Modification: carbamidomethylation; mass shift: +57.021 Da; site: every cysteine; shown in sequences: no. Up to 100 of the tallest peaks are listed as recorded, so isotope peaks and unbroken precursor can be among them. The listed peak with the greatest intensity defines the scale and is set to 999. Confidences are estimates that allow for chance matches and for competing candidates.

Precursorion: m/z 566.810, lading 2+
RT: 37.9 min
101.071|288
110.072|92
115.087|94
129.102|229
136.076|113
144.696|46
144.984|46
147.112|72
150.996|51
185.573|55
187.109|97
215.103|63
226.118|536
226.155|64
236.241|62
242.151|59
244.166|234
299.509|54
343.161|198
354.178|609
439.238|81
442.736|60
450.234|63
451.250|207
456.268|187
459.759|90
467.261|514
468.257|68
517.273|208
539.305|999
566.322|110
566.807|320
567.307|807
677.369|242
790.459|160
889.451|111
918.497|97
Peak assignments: y1 +K 147.112, y2 +P 244.166, y5 +YRN 677.369, y6 +L 790.459, y7^2 +Q 459.759, y8^2 +D 517.273, b2 +VD 215.103, b3 +Q 343.161, b7 889.451, y1-H2O 129.102, y2-H2O 226.155, y7-NH3^2 451.250, a2 187.109, precursor^2 566.807, immonium Q 101.071, immonium Y 136.076
Possible peptides:
1. VDQLYRNPK (99%)
Formula: C50H81N15O15
Protein's organism: Homo sapiens
Observed mass: 1131.605 Da
Order taken from the database: Y5-N7

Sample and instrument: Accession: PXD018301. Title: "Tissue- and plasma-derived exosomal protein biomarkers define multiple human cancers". Species in the dataset: Homo sapiens and Mus musculus. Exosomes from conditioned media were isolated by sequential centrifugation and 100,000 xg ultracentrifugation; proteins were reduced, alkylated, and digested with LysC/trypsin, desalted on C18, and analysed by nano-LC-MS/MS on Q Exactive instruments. The enzyme used for digestion was trypsin. The fragmentation method was HCD.